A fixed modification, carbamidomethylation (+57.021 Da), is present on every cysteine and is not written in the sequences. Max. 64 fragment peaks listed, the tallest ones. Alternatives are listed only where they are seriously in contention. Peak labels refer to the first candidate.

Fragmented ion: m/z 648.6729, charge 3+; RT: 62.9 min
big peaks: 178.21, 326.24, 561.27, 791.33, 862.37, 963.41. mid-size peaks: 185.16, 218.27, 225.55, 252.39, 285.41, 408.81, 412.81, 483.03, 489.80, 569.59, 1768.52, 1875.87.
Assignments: 561.27 = y4+; 791.33 = y6+; 862.37 = y7+; 963.41 = y8+; 326.24 = b3+; 185.16 = a2+
Call: LVLISVGGIETADDAWER
Reliability: 90%
Next best: nothing close
Monoisotopic mass: 1943.0000 Da
Mass error: -1.6 ppm
Matched intensity: 40%
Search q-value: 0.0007
From protein: Dihydroorotate dehydrogenase (quinone) (pyrD, A0QZY9)
Protein's organism: Mycolicibacterium smegmatis

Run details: Sample organism: Mycolicibacterium smegmatis. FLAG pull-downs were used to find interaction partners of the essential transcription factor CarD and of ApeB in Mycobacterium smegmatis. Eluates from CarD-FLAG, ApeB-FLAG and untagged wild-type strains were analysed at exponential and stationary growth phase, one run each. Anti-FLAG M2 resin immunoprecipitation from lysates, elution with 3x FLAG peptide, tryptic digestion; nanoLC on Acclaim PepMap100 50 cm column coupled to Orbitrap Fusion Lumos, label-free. The sample: material: cells; genotype: ApeB-FLAG; treatment: anhydrotetracycline induction; dose: 10 ng/mL anhydrotetracycline; time: stationary phase (24 h); medium: Middlebrook 7H9 with 0.2% glycerol and 0.05% Tween 80; extract: anti-FLAG immunoprecipitation eluate. Proteins were cut into peptides with trypsin. The peptide ions were fragmented by HCD; the mass spectrometer was Orbitrap Fusion Lumos.